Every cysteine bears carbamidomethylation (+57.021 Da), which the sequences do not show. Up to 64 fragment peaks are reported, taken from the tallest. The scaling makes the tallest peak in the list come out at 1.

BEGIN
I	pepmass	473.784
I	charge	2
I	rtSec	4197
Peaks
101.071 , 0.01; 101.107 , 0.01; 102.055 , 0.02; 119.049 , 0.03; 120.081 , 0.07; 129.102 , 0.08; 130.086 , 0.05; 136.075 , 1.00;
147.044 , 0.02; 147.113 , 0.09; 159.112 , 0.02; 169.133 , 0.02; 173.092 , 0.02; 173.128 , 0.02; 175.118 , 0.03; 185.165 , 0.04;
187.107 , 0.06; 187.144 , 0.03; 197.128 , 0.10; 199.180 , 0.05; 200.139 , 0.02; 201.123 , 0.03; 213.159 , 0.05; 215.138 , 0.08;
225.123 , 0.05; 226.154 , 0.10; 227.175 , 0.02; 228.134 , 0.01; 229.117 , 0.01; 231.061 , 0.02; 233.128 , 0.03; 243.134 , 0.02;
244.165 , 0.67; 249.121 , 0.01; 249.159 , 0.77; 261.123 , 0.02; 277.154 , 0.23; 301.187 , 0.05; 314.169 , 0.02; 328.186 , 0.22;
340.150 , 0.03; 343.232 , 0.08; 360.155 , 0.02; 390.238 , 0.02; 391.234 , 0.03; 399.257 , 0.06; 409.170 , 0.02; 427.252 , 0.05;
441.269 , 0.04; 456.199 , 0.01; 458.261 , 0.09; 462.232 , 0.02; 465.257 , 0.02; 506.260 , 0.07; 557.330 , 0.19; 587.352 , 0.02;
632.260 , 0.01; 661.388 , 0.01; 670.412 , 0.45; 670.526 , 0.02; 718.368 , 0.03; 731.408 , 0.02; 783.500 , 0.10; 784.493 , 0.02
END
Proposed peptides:
1. YLIVDVPK (0.99)
Mods: none | Bonds covered: 7 of 7 | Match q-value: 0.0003 | Source protein: glutathione gamma-glutamylcysteinyltransferase (AXG93_2062s1230, A0A176VFF5) | Neutral mass: 945.553 Da
Annotated peaks:
m/z 136.075: immonium Y
m/z 249.159: a2+
m/z 244.165: y2+
m/z 670.412: y6+
m/z 277.154: b2+
m/z 328.186: int IVD
m/z 557.330: y5+
m/z 783.500: y7+
m/z 197.128: int VP
m/z 226.154: y2-H2O+
m/z 458.261: y4+
m/z 147.113: y1+
m/z 129.102: y1-H2O+
m/z 343.232: y3+
m/z 213.159: int IV
m/z 427.252: int IVDV
m/z 130.086: y1-NH3+
m/z 199.180: int LI-CO
m/z 185.165: int IV-CO
m/z 441.269: int LIVD
m/z 227.175: int LI
m/z 390.238: b3+
m/z 169.133: int VP-CO
m/z 314.169: int VDV
m/z 101.107: immonium K

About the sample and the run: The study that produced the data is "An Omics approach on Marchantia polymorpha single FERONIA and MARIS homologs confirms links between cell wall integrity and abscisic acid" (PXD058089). The sample was sourced from Marchantia polymorpha. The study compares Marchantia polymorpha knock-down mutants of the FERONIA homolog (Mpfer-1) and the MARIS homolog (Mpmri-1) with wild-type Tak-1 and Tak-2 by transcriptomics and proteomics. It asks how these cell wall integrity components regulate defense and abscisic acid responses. Conditions of this sample: run type: fraction series; material: thallus with rhizoids; pooled conditions: Tak-1, Tak-2, Mpfer-1, Mpmri-1; extract: strong cation exchange fractionation; fraction: SCX fraction 5. Proteins were digested with trypsin. Spectra were acquired by HCD fragmentation; the instrument was Q Exactive Plus.